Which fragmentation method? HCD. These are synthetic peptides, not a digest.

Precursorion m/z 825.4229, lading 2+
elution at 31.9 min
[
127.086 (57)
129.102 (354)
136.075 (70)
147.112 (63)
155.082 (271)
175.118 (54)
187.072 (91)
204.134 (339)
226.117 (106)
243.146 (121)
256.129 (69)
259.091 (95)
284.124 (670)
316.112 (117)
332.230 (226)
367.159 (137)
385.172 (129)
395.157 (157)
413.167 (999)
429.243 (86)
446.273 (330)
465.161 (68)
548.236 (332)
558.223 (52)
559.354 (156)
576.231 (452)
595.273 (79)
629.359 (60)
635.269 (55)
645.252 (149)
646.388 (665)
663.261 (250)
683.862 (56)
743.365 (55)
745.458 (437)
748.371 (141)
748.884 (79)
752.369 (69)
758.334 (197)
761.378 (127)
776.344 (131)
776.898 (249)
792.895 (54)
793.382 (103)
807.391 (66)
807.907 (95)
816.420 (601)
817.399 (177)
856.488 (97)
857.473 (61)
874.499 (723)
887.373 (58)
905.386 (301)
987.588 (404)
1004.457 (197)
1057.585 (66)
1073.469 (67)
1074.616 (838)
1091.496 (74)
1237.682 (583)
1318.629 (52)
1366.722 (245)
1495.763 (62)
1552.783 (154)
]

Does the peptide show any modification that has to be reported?
No modifications to list.

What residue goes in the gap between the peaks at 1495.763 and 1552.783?
Gap: 57.020 | Match: glycine (G) | Residue mass: 57.021

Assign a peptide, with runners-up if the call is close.
PGEEYSIEVSLNKGK
Match probability: 99%

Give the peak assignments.
413.17 [b_4], 1074.62 [y_10], 874.50 [y_8], 284.12 [b_3], 646.39 [y_6], 816.42 [precursor-18^2], 1237.68 [y_11], 576.23 [b_5], 745.46 [y_7], 987.59 [y_9], 129.10 [y_1-18], 204.13 [y_2], 548.24 [a_5], 446.27 [y_4], 905.39 [b_8], 155.08 [b_2], 663.26 [b_6], 776.90 [y_14^2], 1366.72 [y_12], 332.23 [y_3], 1004.46 [b_9], 758.33 [b_7-18], 395.16 [b_4-18], 559.35 [y_5], 1552.78 [y_14], 645.25 [b_6-18], 776.34 [b_7], 385.17 [a_4], 243.15 [internal-NK], 316.11 [internal-GEE], 856.49 [y_8-18], 259.09 [internal-EE], 187.07 [internal-GE], 429.24 [y_4-17], 1091.50 [b_10], 136.08 [Y immonium], 752.37 [b_14^2], 256.13 [a_3], 1073.47 [b_10-18], 1057.59 [y_10-17], 147.11 [y_1], 1495.76 [y_13], 857.47 [y_8-17], 629.36 [y_6-17], 887.37 [b_8-18], 127.09 [a_2], 683.86 [y_12^2], 635.27 [a_6], 743.37 [b_14-18^2], 558.22 [b_5-18]

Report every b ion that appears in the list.
b2, b3, b4, b5, b6, b7, b8, b9, b10 and b14.